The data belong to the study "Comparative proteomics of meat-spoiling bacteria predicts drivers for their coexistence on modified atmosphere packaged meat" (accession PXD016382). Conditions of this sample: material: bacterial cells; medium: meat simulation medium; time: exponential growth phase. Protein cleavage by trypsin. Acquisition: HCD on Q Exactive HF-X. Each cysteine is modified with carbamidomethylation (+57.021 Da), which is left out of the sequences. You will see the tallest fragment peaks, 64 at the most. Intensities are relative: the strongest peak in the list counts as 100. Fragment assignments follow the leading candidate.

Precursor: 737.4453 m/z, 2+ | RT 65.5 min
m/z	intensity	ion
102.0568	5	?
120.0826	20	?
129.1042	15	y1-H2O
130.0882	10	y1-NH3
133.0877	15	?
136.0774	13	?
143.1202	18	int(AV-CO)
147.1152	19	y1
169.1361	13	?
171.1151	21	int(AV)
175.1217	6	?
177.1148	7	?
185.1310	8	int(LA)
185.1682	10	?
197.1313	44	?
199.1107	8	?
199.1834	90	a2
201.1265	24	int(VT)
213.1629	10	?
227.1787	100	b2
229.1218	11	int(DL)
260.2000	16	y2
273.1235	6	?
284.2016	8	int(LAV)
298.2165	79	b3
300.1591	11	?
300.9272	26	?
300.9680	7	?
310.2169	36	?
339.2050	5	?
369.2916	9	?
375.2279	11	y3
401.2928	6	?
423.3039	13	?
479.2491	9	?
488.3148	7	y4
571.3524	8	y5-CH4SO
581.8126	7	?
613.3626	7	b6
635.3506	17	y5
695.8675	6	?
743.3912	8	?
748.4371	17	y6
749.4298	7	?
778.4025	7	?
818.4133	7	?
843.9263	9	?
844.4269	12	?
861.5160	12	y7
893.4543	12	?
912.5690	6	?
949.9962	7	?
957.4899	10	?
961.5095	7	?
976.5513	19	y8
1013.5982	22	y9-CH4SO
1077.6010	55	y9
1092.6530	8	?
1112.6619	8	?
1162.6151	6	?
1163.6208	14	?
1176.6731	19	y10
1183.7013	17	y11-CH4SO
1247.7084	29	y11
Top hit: LLAVTDLIM(ox)LDIK
P(correct): 0.99
Mods: oxidation on M9 | Matched intensity: 61% | Bonds covered: 11 of 12 | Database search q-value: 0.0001 | Protein's organism: Brochothrix thermosphacta | Residues whose order the peaks leave open: none